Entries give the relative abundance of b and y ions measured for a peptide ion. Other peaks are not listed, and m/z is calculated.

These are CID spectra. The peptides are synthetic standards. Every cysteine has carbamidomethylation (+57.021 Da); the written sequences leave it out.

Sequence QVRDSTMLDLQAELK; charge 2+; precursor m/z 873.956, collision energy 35
<pre>
260.197 [5] = y2+
384.235 [3] = b3+
389.239 [4] = y3+
409.695 [2] = b7++
460.277 [16] = y4+
499.262 [7] = b4+
523.750 [10] = b9++
580.292 [6] = b10++
586.294 [3] = b5+
588.335 [13] = y5+
644.322 [9] = b11++
679.840 [17] = b12++
687.342 [4] = b6+
701.419 [85] = y6+
744.362 [9] = b13++
760.393 [6] = y13++
800.904 [15] = b14++
809.927 [6] = y14++
816.446 [22] = y7+
818.383 [13] = b7+
929.530 [8] = y8+
931.467 [22] = b8+
1046.494 [100] = b9+
1060.571 [11] = y9+
1159.578 [31] = b10+
1161.618 [3] = y10+
1248.650 [19] = y11+
1287.636 [23] = b11+
1358.673 [12] = b12+
1363.677 [7] = y12+
1487.716 [42] = b13+
1519.778 [2] = y13+
1600.800 [14] = b14+
1618.847 [4] = y14+
</pre>

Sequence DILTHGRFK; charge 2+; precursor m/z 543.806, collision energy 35
<pre>
229.118 [31] = b2+
294.181 [6] = y2+
322.685 [22] = y5++
342.202 [19] = b3+
373.209 [41] = y6++
397.219 [16] = b7++
429.751 [94] = y7++
443.250 [22] = b4+
450.282 [16] = y3+
470.754 [16] = b8++
486.293 [100] = y8++
507.304 [62] = y4+
580.309 [12] = b5+
644.363 [75] = y5+
745.410 [66] = y6+
793.432 [12] = b7+
858.494 [22] = y7+
940.500 [6] = b8+
</pre>

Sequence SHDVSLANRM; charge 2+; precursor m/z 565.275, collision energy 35
<pre>
225.098 [58] = b2+
306.159 [4] = y2+
340.125 [41] = b3+
420.202 [14] = y3+
439.194 [45] = b4+
453.229 [2] = y8++
491.239 [84] = y4+
521.759 [21] = y9++
526.226 [13] = b5+
604.324 [20] = y5+
639.310 [11] = b6+
691.356 [77] = y6+
710.347 [10] = b7+
790.424 [41] = y7+
824.390 [2] = b8+
905.451 [100] = y8+
</pre>

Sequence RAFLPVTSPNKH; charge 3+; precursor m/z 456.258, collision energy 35
<pre>
156.077 [9] = y1+
248.137 [7] = y4++
284.172 [2] = y2+
291.653 [14] = y5++
293.179 [37] = b5++
342.713 [19] = b6++
375.214 [6] = b3+
393.237 [14] = b7++
398.215 [3] = y3+
436.753 [3] = b8++
440.238 [16] = y8++
488.298 [100] = b4+
495.267 [30] = y4+
570.314 [1] = y10++
582.299 [22] = y5+
605.833 [3] = y11++
683.347 [44] = y6+
684.419 [47] = b6+
782.416 [4] = y7+
785.467 [7] = b7+
872.499 [6] = b8+
879.468 [2] = y8+
</pre>

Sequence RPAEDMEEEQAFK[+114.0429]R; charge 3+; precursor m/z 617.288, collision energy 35
<pre>
175.119 [2] = y1+
227.624 [2] = b4++
254.161 [6] = b2+
282.666 [5] = y3++
285.138 [1] = b5++
318.185 [6] = y4++
325.198 [2] = b3+
350.658 [1] = b6++
382.214 [6] = y5++
415.179 [16] = b7++
417.257 [33] = y2+
446.735 [8] = y6++
454.241 [10] = b4+
479.700 [28] = b8++
511.257 [8] = y7++
544.222 [59] = b9++
564.325 [100] = y3+
569.268 [18] = b5+
575.778 [8] = y8++
608.251 [100] = b10++
635.362 [83] = y4+
641.298 [6] = y9++
643.770 [38] = b11++
698.812 [4] = y10++
700.308 [22] = b6+
717.304 [16] = b12++
763.421 [39] = y5+
798.852 [8] = y12++
829.351 [41] = b7+
838.373 [32] = b13++
847.378 [6] = y13++
892.464 [12] = y6+
958.393 [33] = b8+
1021.506 [5] = y7+
1087.436 [16] = b9+
1215.495 [4] = b10+
1286.532 [3] = b11+
</pre>

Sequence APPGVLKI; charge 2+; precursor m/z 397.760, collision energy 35
<pre>
132.102 [3] = y1+
169.097 [27] = b2+
260.197 [3] = y2+
266.150 [2] = b3+
313.715 [27] = y6++
332.213 [7] = b7++
362.242 [37] = y7++
373.281 [2] = y3+
422.240 [3] = b5+
529.371 [4] = y5+
535.324 [10] = b6+
626.424 [100] = y6+
663.419 [10] = b7+
</pre>

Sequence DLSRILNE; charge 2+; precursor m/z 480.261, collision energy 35
<pre>
148.060 [11] = y1+
229.118 [67] = b2+
262.103 [64] = y2+
316.150 [2] = b3+
349.713 [2] = b6++
366.206 [1] = y6++
375.187 [14] = y3+
406.735 [14] = b7++
422.748 [2] = y7++
472.251 [21] = b4+
488.271 [5] = y4+
585.336 [21] = b5+
644.373 [5] = y5+
698.420 [100] = b6+
731.405 [54] = y6+
812.462 [35] = b7+
</pre>

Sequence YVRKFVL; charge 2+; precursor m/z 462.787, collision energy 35
<pre>
231.170 [6] = y2+
263.139 [7] = b2+
331.721 [3] = y5++
347.705 [6] = b5++
378.239 [3] = y3+
381.255 [3] = y6++
397.240 [100] = b6++
419.240 [6] = b3+
506.334 [2] = y4+
547.335 [13] = b4+
662.435 [10] = y5+
694.404 [15] = b5+
793.472 [8] = b6+
</pre>

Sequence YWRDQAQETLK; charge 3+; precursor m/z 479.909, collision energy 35
<pre>
147.113 [1] = y1+
253.629 [1] = b3++
260.197 [2] = y2+
309.676 [2] = y5++
311.143 [10] = b4++
345.195 [2] = y6++
350.150 [12] = b2+
361.245 [9] = y3+
375.172 [7] = b5++
409.224 [1] = y7++
410.690 [9] = b6++
466.738 [4] = y8++
474.720 [25] = b7++
490.287 [11] = y4+
506.251 [2] = b3+
539.241 [2] = b8++
544.788 [100] = y9++
589.765 [3] = b9++
618.346 [24] = y5+
621.278 [5] = b4+
637.828 [84] = y10++
646.307 [2] = b10++
689.383 [11] = y6+
749.337 [4] = b5+
817.441 [2] = y7+
820.374 [4] = b6+
</pre>

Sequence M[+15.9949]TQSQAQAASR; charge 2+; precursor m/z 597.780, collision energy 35
<pre>
249.090 [11] = b2+
262.151 [37] = y2+
333.188 [47] = y3+
377.149 [21] = b3+
404.225 [32] = y4+
409.709 [5] = y8++
464.181 [47] = b4+
473.739 [16] = y9++
524.263 [16] = y10++
532.284 [84] = y5+
603.321 [37] = y6+
663.277 [26] = b6+
731.379 [32] = y7+
791.335 [11] = b7+
818.411 [100] = y8+
862.372 [32] = b8+
933.409 [26] = b9+
946.470 [37] = y9+
1020.441 [11] = b10+
1047.518 [11] = y10+
</pre>